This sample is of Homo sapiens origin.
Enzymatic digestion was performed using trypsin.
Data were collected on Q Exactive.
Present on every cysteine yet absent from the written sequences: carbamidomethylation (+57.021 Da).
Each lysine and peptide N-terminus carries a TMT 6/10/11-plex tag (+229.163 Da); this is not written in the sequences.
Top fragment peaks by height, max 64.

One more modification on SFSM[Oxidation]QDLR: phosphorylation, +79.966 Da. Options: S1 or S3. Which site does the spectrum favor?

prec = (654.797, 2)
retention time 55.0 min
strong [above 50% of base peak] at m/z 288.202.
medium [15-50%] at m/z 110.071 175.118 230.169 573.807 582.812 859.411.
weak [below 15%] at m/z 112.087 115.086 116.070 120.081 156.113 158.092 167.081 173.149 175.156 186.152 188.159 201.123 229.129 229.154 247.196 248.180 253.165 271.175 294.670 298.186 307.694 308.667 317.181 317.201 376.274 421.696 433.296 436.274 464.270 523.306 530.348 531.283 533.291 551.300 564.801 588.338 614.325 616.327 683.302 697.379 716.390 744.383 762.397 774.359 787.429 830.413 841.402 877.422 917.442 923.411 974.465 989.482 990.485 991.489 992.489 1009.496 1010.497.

Modified at S3: SFS[Phospho]M[Oxidation]QDLR. b1 at 317.201 and b2 at 464.270 will fit S3 but will not fit S1.

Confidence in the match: confident, 99%
Interpreted peaks: [(175.12, "y1"), (288.20, "y2"), (531.28, "y4"), (317.20, "b1"), (464.27, "b2"), (158.09, "y1-NH3"), (271.18, "y2-NH3"), (614.33, "y5-CH4SO"), (533.29, "b3-H3PO4"), (923.41, "b6-H3PO4"), (436.27, "a2"), (112.09, "R-NH3 immonium"), (120.08, "F immonium"), (230.17, "tag ion")]